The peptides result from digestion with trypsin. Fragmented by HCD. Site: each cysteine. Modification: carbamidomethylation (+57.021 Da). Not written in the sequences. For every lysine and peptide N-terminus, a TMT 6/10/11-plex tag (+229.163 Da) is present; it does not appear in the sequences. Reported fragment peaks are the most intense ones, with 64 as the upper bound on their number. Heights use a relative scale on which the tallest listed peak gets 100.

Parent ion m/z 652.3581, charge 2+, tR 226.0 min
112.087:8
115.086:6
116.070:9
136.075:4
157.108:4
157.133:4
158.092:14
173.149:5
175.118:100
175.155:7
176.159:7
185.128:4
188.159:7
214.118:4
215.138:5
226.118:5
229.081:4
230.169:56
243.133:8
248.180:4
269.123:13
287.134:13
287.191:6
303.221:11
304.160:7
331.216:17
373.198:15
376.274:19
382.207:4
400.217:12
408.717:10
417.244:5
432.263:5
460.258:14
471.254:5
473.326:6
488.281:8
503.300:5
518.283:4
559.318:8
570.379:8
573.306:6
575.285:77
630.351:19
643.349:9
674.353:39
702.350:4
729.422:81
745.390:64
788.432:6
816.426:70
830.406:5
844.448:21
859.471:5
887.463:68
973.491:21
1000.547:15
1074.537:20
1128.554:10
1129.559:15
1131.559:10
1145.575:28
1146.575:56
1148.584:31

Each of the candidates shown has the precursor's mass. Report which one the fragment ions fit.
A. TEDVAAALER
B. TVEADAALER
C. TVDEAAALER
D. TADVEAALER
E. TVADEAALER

A.

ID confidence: 0.99
Assigned peaks: 112.087 imm. R-NH3, 157.108 y1-H2O, 157.133 int AL-CO, 158.092 y1-NH3, 175.118 y1, 185.128 int AL, 214.118 int AAA, 215.138 int LE-CO, 230.169 whole tag, 243.133 int LE, 287.134 y2-NH3, 303.221 a1, 304.160 y2, 331.216 b1, 400.217 y3-NH3, 417.244 y3, 432.263 a2, 460.258 b2, 471.254 y4-NH3, 488.281 y4, 559.318 y5, 575.285 b3, 630.351 y6, 643.349 precursor-H2O²⁺, 674.353 b4, 729.422 y7, 745.390 b5, 788.432 a6, 816.426 b6, 844.448 y8, 859.471 a7, 887.463 b7, 973.491 y9, 1000.547 b8